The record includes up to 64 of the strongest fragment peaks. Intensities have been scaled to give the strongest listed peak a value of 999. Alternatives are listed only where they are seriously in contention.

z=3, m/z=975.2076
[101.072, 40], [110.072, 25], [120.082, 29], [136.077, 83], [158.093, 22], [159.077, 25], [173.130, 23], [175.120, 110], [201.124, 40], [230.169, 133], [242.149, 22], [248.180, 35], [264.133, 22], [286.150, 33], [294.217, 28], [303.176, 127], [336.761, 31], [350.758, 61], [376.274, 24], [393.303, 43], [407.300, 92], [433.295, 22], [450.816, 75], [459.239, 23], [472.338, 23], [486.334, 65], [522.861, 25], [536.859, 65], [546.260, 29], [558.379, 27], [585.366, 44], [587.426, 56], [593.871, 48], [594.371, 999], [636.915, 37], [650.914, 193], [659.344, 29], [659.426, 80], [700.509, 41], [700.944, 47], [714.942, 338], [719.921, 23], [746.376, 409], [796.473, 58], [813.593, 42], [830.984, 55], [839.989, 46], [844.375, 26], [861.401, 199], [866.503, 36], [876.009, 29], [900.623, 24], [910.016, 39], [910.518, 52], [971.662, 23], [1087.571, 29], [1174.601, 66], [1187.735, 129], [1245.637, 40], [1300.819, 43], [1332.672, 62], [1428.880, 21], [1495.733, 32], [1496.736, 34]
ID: (tmt)-K(tmt)LISATDIQYSASLLN(deam)SLNEQR (confidence 99%)
PTMs: a TMT 6/10/11-plex tag on the N-terminus, a TMT 6/10/11-plex tag on K1 and deamidation on N16 | Chemical formula: C122[13C]8H217N31[15N]2O42 | Error: -2.0 ppm | Bond coverage: 19 of 21 | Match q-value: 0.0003 | Protein: Transcriptional regulator Kaiso (Zbtb33, Q8BN78) | Residues: 5-26 | Taxon: Mus musculus | Measured neutral mass: 2922.601 Da
Peaks accounted for:
y1 +R	175.120
y2 +Q	303.176
y4 +NE	546.260
y5 +L	659.344
y6 +S	746.376
y7 +N(deam)	861.401
y9 +LL	1087.571
y10 +S	1174.601
y11 +A	1245.637
y12 +S	1332.672
y13 +Y	1495.733
b1 +(tmt)-K(tmt)	587.426
b1++	294.217
b2 +L	700.509
b2++	350.758
b3 +I	813.593
b3++	407.300
b4 +S	900.623
b4++	450.816
b5 +A	971.662
b5++	486.334
b6++ +T	536.859
b7 +D	1187.735
b7++	594.371
b8 +I	1300.819
b8++	650.914
b9 +Q	1428.880
b9++	714.942
b10++ +Y	796.473
b11++ +S	839.989
y1-NH3	158.093
y2-NH3	286.150
y7-NH3	844.375
b7-H2O++	585.366
b11-H2O++	830.984
b12-H2O++	866.503
b13-H2O++	910.016
b13-NH3++	910.518
SA internal	159.077
IS-CO internal	173.130
IS internal	201.124
IQ internal	242.149
imm. Y	136.077
intact tag	230.169
y13 isotope	1496.736

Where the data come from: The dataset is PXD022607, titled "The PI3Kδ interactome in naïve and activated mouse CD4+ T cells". Sample from Mus musculus. Experimental condition: material: CD4+ T cell blasts; extract: streptavidin affinity purification; mixed: p110δ-AviTag vs control pull-down, unstimulated vs TCR-stimulated. Digestion enzyme: trypsin. Note that the data were acquired on Q Exactive Plus with HCD fragmentation.